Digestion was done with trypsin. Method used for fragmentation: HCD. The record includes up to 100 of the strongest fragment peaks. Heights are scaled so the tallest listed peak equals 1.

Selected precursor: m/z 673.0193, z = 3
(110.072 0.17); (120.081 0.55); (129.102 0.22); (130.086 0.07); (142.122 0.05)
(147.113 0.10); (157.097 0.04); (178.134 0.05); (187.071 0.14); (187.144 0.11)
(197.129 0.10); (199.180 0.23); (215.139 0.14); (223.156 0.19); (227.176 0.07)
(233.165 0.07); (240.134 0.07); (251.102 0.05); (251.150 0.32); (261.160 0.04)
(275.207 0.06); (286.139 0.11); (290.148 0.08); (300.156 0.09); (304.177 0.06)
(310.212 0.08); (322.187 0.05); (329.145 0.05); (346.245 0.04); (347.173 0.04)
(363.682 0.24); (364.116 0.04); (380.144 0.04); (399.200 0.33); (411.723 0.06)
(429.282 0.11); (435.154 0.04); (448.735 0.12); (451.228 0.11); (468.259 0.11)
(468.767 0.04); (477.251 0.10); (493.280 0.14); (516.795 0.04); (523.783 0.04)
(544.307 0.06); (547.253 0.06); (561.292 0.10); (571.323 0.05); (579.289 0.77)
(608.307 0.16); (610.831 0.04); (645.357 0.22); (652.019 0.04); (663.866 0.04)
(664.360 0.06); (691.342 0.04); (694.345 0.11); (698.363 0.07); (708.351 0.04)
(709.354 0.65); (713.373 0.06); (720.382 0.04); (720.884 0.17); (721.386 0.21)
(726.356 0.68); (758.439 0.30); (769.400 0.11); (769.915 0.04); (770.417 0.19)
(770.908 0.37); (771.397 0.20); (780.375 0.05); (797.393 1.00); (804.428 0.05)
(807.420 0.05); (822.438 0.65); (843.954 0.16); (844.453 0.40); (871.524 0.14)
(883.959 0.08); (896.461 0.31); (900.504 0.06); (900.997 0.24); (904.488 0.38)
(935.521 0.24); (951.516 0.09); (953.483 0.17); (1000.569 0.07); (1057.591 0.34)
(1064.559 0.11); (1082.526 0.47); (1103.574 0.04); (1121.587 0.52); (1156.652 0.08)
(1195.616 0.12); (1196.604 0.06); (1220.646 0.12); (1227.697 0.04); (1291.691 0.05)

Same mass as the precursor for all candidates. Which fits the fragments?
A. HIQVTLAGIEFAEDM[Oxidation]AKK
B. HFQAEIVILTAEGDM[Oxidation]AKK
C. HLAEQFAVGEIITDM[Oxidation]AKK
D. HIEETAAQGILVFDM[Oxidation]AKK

Answer: C (HLAEQFAVGEIITDM[Oxidation]AKK).

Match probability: 0.99
Labelled peaks:
* 110.072 = immonium H
* 120.081 = immonium F
* 129.102 = y1-H2O
* 130.086 = y1-NH3
* 147.113 = y1
* 157.097 = int. VG
* 187.071 = int. GE
* 187.144 = int. IT-CO
* 197.129 = int. IT-H2O
* 199.180 = int. II-CO
* 215.139 = int. IT
* 223.156 = a2
* 227.176 = int. II
* 251.150 = b2
* 275.207 = y2
* 286.139 = int. VGE
* 290.148 = b5^2
* 300.156 = int. GEI
* 304.177 = b3-H2O
* 322.187 = b3
* 329.145 = int. AEQ
* 346.245 = y3
* 347.173 = int. QFA
* 363.682 = b6^2
* 364.116 = int. TDM[Oxidation]
* 399.200 = b7^2
* 411.723 = y7^2
* 429.282 = y4-CH4SO
* 435.154 = int. TDM[Oxidation]A
* 448.735 = b8^2
* 451.228 = b4
* 493.280 = y4
* 523.783 = y9-H2O^2
* 544.307 = y5-CH4SO
* 561.292 = y10^2
* 579.289 = b5
* 608.307 = y5
* 610.831 = y11^2
* 645.357 = y6-CH4SO
* 691.342 = y6-H2O
* 698.363 = a6
* 708.351 = b6-H2O
* 709.354 = y6
* 726.356 = b6
* 758.439 = y7-CH4SO
* 769.400 = a7
* 797.393 = b7
* 804.428 = y7-H2O
* 822.438 = y7
* 871.524 = y8-CH4SO
* 883.959 = y16^2
* 896.461 = b8
* 935.521 = y8
* 953.483 = b9
* 1000.569 = y9-CH4SO
* 1057.591 = y10-CH4SO
* 1064.559 = y9
* 1082.526 = b10
* 1103.574 = y10-H2O
* 1121.587 = y10
* 1156.652 = y11-CH4SO
* 1195.616 = b11
* 1220.646 = y11
* 1227.697 = y12-CH4SO
* 1291.691 = y12